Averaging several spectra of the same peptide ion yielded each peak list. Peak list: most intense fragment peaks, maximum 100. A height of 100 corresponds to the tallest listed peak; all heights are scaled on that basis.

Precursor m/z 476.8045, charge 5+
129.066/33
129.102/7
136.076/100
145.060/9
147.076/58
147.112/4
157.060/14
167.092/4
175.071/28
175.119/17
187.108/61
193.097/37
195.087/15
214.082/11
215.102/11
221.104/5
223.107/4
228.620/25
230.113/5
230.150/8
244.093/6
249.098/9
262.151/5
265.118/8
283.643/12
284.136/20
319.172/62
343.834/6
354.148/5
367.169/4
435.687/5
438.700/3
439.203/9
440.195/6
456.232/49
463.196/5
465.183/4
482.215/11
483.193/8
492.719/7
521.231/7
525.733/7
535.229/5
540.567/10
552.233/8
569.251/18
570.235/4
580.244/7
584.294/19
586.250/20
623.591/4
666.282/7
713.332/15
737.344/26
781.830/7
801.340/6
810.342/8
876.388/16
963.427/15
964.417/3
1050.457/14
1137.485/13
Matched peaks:
| m/z | ion |
|---|---|
| 175.119 | y(1)+ |
| 262.151 | y(2)+ |
| 319.172 | y(3)+ |
| 456.232 | y(4)+ |
| 228.620 | y(4)++ |
| 584.294 | y(5)+ |
| 713.332 | y(6)+ |
| 876.388 | y(7)+ |
| 438.700 | y(7)++ |
| 963.427 | y(8)+ |
| 482.215 | y(8)++ |
| 1050.457 | y(9)+ |
| 525.733 | y(9)++ |
| 1137.485 | y(10)+ |
| 569.251 | y(10)++ |
| 666.282 | y(12)++ |
| 781.830 | y(15)++ |
| 810.342 | y(16)++ |
| 540.567 | y(16)+++ |
| 586.250 | y(17)+++ |
| 175.071 | b(2)+ |
| 439.203 | y(4)-NH3+ |
| 283.643 | y(5)-H2O++ |
| 284.136 | y(5)-NH3++ |
| 157.060 | b(2)-H2O+ |
| 214.082 | b(3)-H2O+ |
| 147.076 | a(2)+ |
| 145.060 | internal-SG |
| 167.092 | internal-HG-CO |
| 195.087 | internal-HG |
| 230.113 | internal-TQ |
| 265.118 | internal-YT |
| 367.169 | internal-TQH |
| 136.076 | imm Y |
| 964.417 | y(8)+ isotope |
Assignment: SSGYTQHGSGSGHSSSYEQHGSR
Posterior probability: 99%
Other possibilities: none in contention
Mods: none | Elemental formula: C95H138N34O39 | Calculated monoisotopic mass: 2378.9860 Da | Share of listed intensity explained: 68% | Backbone bonds with an ion: 15 of 22 | Protein: Hornerin (HRNR, Q86YZ3)

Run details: The origin of the sample is Homo sapiens. The data were collected using HCD fragmentation.